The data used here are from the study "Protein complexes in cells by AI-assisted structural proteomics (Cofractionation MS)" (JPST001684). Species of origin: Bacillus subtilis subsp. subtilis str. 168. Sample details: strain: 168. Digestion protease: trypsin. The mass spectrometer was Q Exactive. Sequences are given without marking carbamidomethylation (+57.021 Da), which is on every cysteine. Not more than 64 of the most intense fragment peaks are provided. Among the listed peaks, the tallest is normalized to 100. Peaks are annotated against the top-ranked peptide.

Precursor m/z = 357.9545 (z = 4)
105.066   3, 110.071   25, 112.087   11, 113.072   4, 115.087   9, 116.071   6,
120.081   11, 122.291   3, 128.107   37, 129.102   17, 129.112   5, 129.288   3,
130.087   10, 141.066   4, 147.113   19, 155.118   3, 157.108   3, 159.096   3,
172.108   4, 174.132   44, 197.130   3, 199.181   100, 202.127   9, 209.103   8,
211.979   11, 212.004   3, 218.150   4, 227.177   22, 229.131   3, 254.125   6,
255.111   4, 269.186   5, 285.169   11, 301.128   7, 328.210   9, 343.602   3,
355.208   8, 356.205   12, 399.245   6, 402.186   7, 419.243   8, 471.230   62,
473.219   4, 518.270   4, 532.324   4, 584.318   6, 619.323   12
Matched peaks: 471.230 (b5+); 110.071 (imm. H); 147.113 (y1+); 129.102 (y1-H2O+); 619.323 (y5+); 356.205 (b4+); 285.169 (b3+); 112.087 (imm. R-NH3); 130.087 (y1-NH3+); 328.210 (a4+); 355.208 (y3+); 584.318 (b6+); 129.112 (a1+); 518.270 (y4+); 218.150 (y2+)
Best hit: RAGADLIITYHAK - 0.99
Formula: C64H105N19O18
Calculated mass: 1427.7885 Da
Precursor mass error: +0.3 ppm
Intensity explained: 38%
Cleavages seen: 9 of 12
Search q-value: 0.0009
Species: Bacillus subtilis